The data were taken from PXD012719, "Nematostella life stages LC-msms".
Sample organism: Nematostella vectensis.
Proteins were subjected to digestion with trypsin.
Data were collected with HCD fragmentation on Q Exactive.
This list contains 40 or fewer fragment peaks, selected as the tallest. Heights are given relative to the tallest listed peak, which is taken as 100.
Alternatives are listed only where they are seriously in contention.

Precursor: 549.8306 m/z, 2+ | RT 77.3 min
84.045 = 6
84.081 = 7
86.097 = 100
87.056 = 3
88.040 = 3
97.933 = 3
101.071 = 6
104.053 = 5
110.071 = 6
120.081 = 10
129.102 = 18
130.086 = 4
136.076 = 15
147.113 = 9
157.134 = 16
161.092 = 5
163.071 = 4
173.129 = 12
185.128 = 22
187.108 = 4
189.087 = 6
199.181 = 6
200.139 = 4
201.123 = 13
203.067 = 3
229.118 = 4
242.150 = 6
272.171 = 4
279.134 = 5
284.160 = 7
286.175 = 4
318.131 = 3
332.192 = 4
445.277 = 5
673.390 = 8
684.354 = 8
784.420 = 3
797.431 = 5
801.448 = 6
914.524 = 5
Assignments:
- 147.11: y1+ +K
- 332.19: y3+ +AN
- 445.28: y4+ +I
- 673.39: y6+ +EV
- 801.45: y7+ +Q
- 914.52: y8+ +L
- 185.13: b2+ +LA
- 129.10: y1-H2O+
- 130.09: y1-NH3+
- 784.42: y7-NH3+
- 157.13: a2+
- 201.12: internal EV-CO
- 229.12: internal EV
- 242.15: internal LQ
- 84.05: immonium E-H2O
- 84.08: immonium K-NH3
- 86.10: immonium L/I
- 87.06: immonium N
- 101.07: immonium Q
Sequences that fit:
  LALQEVIANK	very strong, 99%
Modifications: none
Chemical formula: C49H87N13O15
Calculated monoisotopic mass: 1097.6445 Da
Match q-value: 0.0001
Source protein: Purple acid phosphatase (NEMVEDRAFT_v1g136508, A7SXA0)
Residues: 252-261
Organism: Nematostella vectensis
Observed mass: 1097.647 Da
Residues whose order the peaks leave open: L1-A2, E5-V6, A8-N9